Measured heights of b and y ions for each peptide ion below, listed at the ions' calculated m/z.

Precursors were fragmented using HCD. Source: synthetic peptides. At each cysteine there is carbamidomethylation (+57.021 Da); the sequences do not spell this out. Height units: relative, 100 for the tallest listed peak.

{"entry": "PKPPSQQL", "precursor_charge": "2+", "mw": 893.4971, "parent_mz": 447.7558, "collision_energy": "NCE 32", "msms": [
  {"productMz": 132.102, "int": 16, "ann": "y(1)+"},
  {"productMz": 226.155, "int": 45, "ann": "b(2)+"},
  {"productMz": 254.150, "int": 8, "ann": "b(5)++"},
  {"productMz": 260.160, "int": 7, "ann": "y(2)+"},
  {"productMz": 323.208, "int": 3, "ann": "b(3)+"},
  {"productMz": 382.208, "int": 9, "ann": "b(7)++"},
  {"productMz": 388.219, "int": 1, "ann": "y(3)+"},
  {"productMz": 507.293, "int": 2, "ann": "b(5)+"},
  {"productMz": 572.304, "int": 10, "ann": "y(5)+"},
  {"productMz": 635.351, "int": 14, "ann": "b(6)+"},
  {"productMz": 669.357, "int": 100, "ann": "y(6)+"},
  {"productMz": 763.410, "int": 10, "ann": "b(7)+"},
  {"productMz": 797.452, "int": 13, "ann": "y(7)+"}
]}

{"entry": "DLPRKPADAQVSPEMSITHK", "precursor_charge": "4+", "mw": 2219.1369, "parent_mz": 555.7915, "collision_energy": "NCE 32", "msms": [
  {"productMz": 147.113, "int": 33, "ann": "y(1)+"},
  {"productMz": 229.118, "int": 28, "ann": "b(2)+"},
  {"productMz": 284.172, "int": 33, "ann": "y(2)+"},
  {"productMz": 293.171, "int": 8, "ann": "y(5)++"},
  {"productMz": 358.692, "int": 20, "ann": "y(6)++"},
  {"productMz": 385.219, "int": 48, "ann": "y(3)+"},
  {"productMz": 426.898, "int": 32, "ann": "b(12)+++"},
  {"productMz": 447.246, "int": 8, "ann": "b(8)++"},
  {"productMz": 471.739, "int": 75, "ann": "y(8)++"},
  {"productMz": 482.272, "int": 55, "ann": "b(4)+"},
  {"productMz": 482.764, "int": 26, "ann": "b(9)++"},
  {"productMz": 498.303, "int": 27, "ann": "y(4)+"},
  {"productMz": 515.255, "int": 17, "ann": "y(9)++"},
  {"productMz": 546.793, "int": 64, "ann": "b(10)++"},
  {"productMz": 585.336, "int": 100, "ann": "y(5)+"},
  {"productMz": 596.328, "int": 54, "ann": "b(11)++"},
  {"productMz": 639.844, "int": 66, "ann": "b(12)++"},
  {"productMz": 716.376, "int": 97, "ann": "y(6)+"},
  {"productMz": 752.891, "int": 51, "ann": "b(14)++"},
  {"productMz": 757.369, "int": 7, "ann": "y(14)++"},
  {"productMz": 845.419, "int": 38, "ann": "y(7)+"},
  {"productMz": 893.484, "int": 10, "ann": "b(8)+"},
  {"productMz": 942.471, "int": 83, "ann": "y(8)+"},
  {"productMz": 964.521, "int": 9, "ann": "b(9)+"},
  {"productMz": 1029.503, "int": 15, "ann": "y(9)+"},
  {"productMz": 1191.648, "int": 6, "ann": "b(11)+"}
]}

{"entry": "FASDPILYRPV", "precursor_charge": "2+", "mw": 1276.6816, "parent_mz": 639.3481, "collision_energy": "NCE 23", "msms": [
  {"productMz": 215.139, "int": 16, "ann": "y(2)+"},
  {"productMz": 219.113, "int": 45, "ann": "b(2)+"},
  {"productMz": 306.145, "int": 10, "ann": "b(3)+"},
  {"productMz": 371.240, "int": 15, "ann": "y(3)+"},
  {"productMz": 421.172, "int": 46, "ann": "b(4)+"},
  {"productMz": 429.266, "int": 41, "ann": "y(7)++"},
  {"productMz": 486.779, "int": 5, "ann": "y(8)++"},
  {"productMz": 518.225, "int": 5, "ann": "b(5)+"},
  {"productMz": 530.295, "int": 4, "ann": "y(9)++"},
  {"productMz": 532.282, "int": 6, "ann": "b(9)++"},
  {"productMz": 534.303, "int": 30, "ann": "y(4)+"},
  {"productMz": 565.814, "int": 3, "ann": "y(10)++"},
  {"productMz": 631.309, "int": 10, "ann": "b(6)+"},
  {"productMz": 647.388, "int": 24, "ann": "y(5)+"},
  {"productMz": 744.393, "int": 12, "ann": "b(7)+"},
  {"productMz": 760.472, "int": 9, "ann": "y(6)+"},
  {"productMz": 857.524, "int": 100, "ann": "y(7)+"},
  {"productMz": 907.456, "int": 7, "ann": "b(8)+"},
  {"productMz": 972.551, "int": 15, "ann": "y(8)+"},
  {"productMz": 1059.583, "int": 51, "ann": "y(9)+"},
  {"productMz": 1063.557, "int": 14, "ann": "b(9)+"},
  {"productMz": 1130.620, "int": 7, "ann": "y(10)+"}
]}

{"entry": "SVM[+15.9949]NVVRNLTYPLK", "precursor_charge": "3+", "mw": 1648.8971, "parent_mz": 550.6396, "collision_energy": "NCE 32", "msms": [
  {"productMz": 147.113, "int": 20, "ann": "y(1)+"},
  {"productMz": 187.108, "int": 21, "ann": "b(2)+"},
  {"productMz": 260.197, "int": 4, "ann": "y(2)+"},
  {"productMz": 334.143, "int": 5, "ann": "b(3)+"},
  {"productMz": 357.250, "int": 44, "ann": "y(3)+"},
  {"productMz": 502.798, "int": 7, "ann": "y(8)++"},
  {"productMz": 520.313, "int": 12, "ann": "y(4)+"},
  {"productMz": 547.254, "int": 2, "ann": "b(5)+"},
  {"productMz": 552.332, "int": 21, "ann": "y(9)++"},
  {"productMz": 601.866, "int": 9, "ann": "y(10)++"},
  {"productMz": 621.361, "int": 9, "ann": "y(5)+"},
  {"productMz": 658.888, "int": 43, "ann": "y(11)++"},
  {"productMz": 732.406, "int": 100, "ann": "y(12)++"},
  {"productMz": 781.940, "int": 2, "ann": "y(13)++"},
  {"productMz": 848.488, "int": 3, "ann": "y(7)+"},
  {"productMz": 916.467, "int": 10, "ann": "b(8)+"}
]}

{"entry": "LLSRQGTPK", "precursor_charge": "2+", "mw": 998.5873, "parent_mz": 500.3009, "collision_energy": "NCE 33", "msms": [
  {"productMz": 147.113, "int": 32, "ann": "y(1)+"},
  {"productMz": 227.175, "int": 10, "ann": "b(2)+"},
  {"productMz": 244.166, "int": 100, "ann": "y(2)+"},
  {"productMz": 345.213, "int": 5, "ann": "y(3)+"},
  {"productMz": 378.722, "int": 4, "ann": "b(7)++"},
  {"productMz": 387.217, "int": 5, "ann": "y(7)++"},
  {"productMz": 443.759, "int": 29, "ann": "y(8)++"},
  {"productMz": 470.309, "int": 5, "ann": "b(4)+"},
  {"productMz": 655.389, "int": 12, "ann": "b(6)+"},
  {"productMz": 686.394, "int": 5, "ann": "y(6)+"},
  {"productMz": 756.436, "int": 93, "ann": "b(7)+"},
  {"productMz": 773.426, "int": 61, "ann": "y(7)+"},
  {"productMz": 886.510, "int": 20, "ann": "y(8)+"}
]}

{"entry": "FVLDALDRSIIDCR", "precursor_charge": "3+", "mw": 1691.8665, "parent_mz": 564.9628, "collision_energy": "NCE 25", "msms": [
  {"productMz": 247.144, "int": 20, "ann": "b(2)+"},
  {"productMz": 335.150, "int": 11, "ann": "y(2)+"},
  {"productMz": 360.228, "int": 1, "ann": "b(3)+"},
  {"productMz": 460.243, "int": 2, "ann": "y(7)++"},
  {"productMz": 563.261, "int": 3, "ann": "y(4)+"},
  {"productMz": 574.298, "int": 3, "ann": "y(9)++"},
  {"productMz": 609.817, "int": 9, "ann": "y(10)++"},
  {"productMz": 667.330, "int": 23, "ann": "y(11)++"},
  {"productMz": 723.872, "int": 100, "ann": "y(12)++"},
  {"productMz": 773.406, "int": 8, "ann": "y(13)++"},
  {"productMz": 774.403, "int": 4, "ann": "b(7)+"}
]}

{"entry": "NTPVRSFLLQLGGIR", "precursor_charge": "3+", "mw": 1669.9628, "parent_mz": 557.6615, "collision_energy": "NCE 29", "msms": [
  {"productMz": 175.119, "int": 5, "ann": "y(1)+"},
  {"productMz": 216.098, "int": 19, "ann": "b(2)+"},
  {"productMz": 258.169, "int": 2, "ann": "y(5)++"},
  {"productMz": 322.198, "int": 2, "ann": "y(6)++"},
  {"productMz": 345.224, "int": 4, "ann": "y(3)+"},
  {"productMz": 402.246, "int": 39, "ann": "y(4)+"},
  {"productMz": 458.256, "int": 2, "ann": "b(8)++"},
  {"productMz": 514.798, "int": 3, "ann": "b(9)++"},
  {"productMz": 515.330, "int": 31, "ann": "y(5)+"},
  {"productMz": 552.332, "int": 4, "ann": "y(10)++"},
  {"productMz": 578.827, "int": 2, "ann": "b(10)++"},
  {"productMz": 643.389, "int": 20, "ann": "y(6)+"},
  {"productMz": 679.917, "int": 2, "ann": "y(12)++"},
  {"productMz": 728.443, "int": 100, "ann": "y(13)++"},
  {"productMz": 756.473, "int": 6, "ann": "y(7)+"},
  {"productMz": 778.967, "int": 2, "ann": "y(14)++"},
  {"productMz": 802.421, "int": 3, "ann": "b(7)+"},
  {"productMz": 915.505, "int": 8, "ann": "b(8)+"},
  {"productMz": 1028.589, "int": 4, "ann": "b(9)+"},
  {"productMz": 1156.647, "int": 2, "ann": "b(10)+"}
]}

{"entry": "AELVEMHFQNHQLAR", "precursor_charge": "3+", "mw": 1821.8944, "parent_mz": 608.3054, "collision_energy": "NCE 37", "msms": [
  {"productMz": 175.119, "int": 24, "ann": "y(1)+"},
  {"productMz": 201.087, "int": 100, "ann": "b(2)+"},
  {"productMz": 246.156, "int": 13, "ann": "y(2)+"},
  {"productMz": 312.682, "int": 6, "ann": "y(5)++"},
  {"productMz": 314.171, "int": 26, "ann": "b(3)+"},
  {"productMz": 359.240, "int": 19, "ann": "y(3)+"},
  {"productMz": 369.704, "int": 2, "ann": "y(6)++"},
  {"productMz": 487.299, "int": 24, "ann": "y(4)+"},
  {"productMz": 507.267, "int": 16, "ann": "y(8)++"},
  {"productMz": 575.797, "int": 61, "ann": "y(9)++"},
  {"productMz": 624.358, "int": 23, "ann": "y(5)+"},
  {"productMz": 641.317, "int": 23, "ann": "y(10)++"},
  {"productMz": 705.838, "int": 21, "ann": "y(11)++"},
  {"productMz": 738.401, "int": 34, "ann": "y(6)+"},
  {"productMz": 755.373, "int": 25, "ann": "y(12)++"},
  {"productMz": 789.380, "int": 2, "ann": "b(13)++"},
  {"productMz": 811.915, "int": 14, "ann": "y(13)++"},
  {"productMz": 866.459, "int": 57, "ann": "y(7)+"},
  {"productMz": 1013.528, "int": 83, "ann": "y(8)+"},
  {"productMz": 1150.586, "int": 23, "ann": "y(9)+"},
  {"productMz": 1281.627, "int": 6, "ann": "y(10)+"},
  {"productMz": 1410.670, "int": 7, "ann": "y(11)+"}
]}

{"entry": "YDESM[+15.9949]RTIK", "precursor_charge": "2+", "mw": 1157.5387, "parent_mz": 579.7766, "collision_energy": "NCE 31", "msms": [
  {"productMz": 147.113, "int": 70, "ann": "y(1)+"},
  {"productMz": 260.197, "int": 11, "ann": "y(2)+"},
  {"productMz": 279.098, "int": 90, "ann": "b(2)+"},
  {"productMz": 361.245, "int": 3, "ann": "y(3)+"},
  {"productMz": 376.210, "int": 14, "ann": "y(6)++"},
  {"productMz": 408.140, "int": 20, "ann": "b(3)+"},
  {"productMz": 440.731, "int": 100, "ann": "y(7)++"},
  {"productMz": 450.182, "int": 18, "ann": "b(7)++"},
  {"productMz": 495.172, "int": 3, "ann": "b(4)+"},
  {"productMz": 498.245, "int": 54, "ann": "y(8)++"},
  {"productMz": 506.724, "int": 3, "ann": "b(8)++"},
  {"productMz": 517.346, "int": 10, "ann": "y(4)+"},
  {"productMz": 664.381, "int": 13, "ann": "y(5)+"},
  {"productMz": 751.413, "int": 45, "ann": "y(6)+"},
  {"productMz": 798.309, "int": 4, "ann": "b(6)+"},
  {"productMz": 880.456, "int": 53, "ann": "y(7)+"},
  {"productMz": 899.356, "int": 30, "ann": "b(7)+"},
  {"productMz": 995.483, "int": 45, "ann": "y(8)+"},
  {"productMz": 1012.440, "int": 54, "ann": "b(8)+"}
]}